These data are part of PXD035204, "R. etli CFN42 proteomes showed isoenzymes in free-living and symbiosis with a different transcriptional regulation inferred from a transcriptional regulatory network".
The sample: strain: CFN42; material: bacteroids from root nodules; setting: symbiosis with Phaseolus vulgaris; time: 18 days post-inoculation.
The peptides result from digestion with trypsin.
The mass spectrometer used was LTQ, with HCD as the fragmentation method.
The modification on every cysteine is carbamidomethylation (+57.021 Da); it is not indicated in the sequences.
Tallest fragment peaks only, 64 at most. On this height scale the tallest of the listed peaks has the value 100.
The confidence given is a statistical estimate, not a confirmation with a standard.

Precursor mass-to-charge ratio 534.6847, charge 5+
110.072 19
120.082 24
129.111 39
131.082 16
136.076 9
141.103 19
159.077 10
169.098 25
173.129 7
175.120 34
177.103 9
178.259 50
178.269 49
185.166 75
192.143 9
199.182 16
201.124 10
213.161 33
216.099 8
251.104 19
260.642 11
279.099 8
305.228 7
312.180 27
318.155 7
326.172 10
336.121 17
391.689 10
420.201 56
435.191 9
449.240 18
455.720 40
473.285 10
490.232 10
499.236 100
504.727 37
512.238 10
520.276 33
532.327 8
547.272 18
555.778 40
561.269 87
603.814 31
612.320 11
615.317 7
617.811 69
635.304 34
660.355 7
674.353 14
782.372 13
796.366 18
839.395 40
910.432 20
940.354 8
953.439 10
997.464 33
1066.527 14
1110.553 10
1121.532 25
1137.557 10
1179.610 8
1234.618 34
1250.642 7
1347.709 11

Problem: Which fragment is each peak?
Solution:
mz,ion
175.120,y1
312.180,y2
449.240,y3
520.276,y4
260.642,y4(2+)
635.304,y5
318.155,y5(2+)
782.372,y6
391.689,y6(2+)
839.395,y7
420.201,y7(2+)
910.432,y8
455.720,y8(2+)
997.464,y9
499.236,y9(2+)
1110.553,y10
555.778,y10(2+)
612.320,y11(2+)
213.161,b2
1179.610,b22(2+)
490.232,y9-H2O(2+)
660.355,y12-NH3(2+)
185.166,a2
131.082,int SA-CO
141.103,int PA-CO
159.077,int SA
169.098,int PA
173.129,int IS-CO
201.124,int IS
216.099,int SAG
326.172,int PDL
512.238,int PALDD
110.072,H immonium
120.082,F immonium

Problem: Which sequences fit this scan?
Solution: VLPALDDFHPDLIIISAGFDAHHR (prob. 99%)

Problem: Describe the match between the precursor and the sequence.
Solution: Theory gives m/z 534.6825; the error is then +4.1 ppm.

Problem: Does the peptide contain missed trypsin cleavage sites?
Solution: None present.

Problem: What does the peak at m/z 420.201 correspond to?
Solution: The signal at m/z 420.201 corresponds to y7(2+), namely the last 7 residues (GFDAHHR), charge 2+.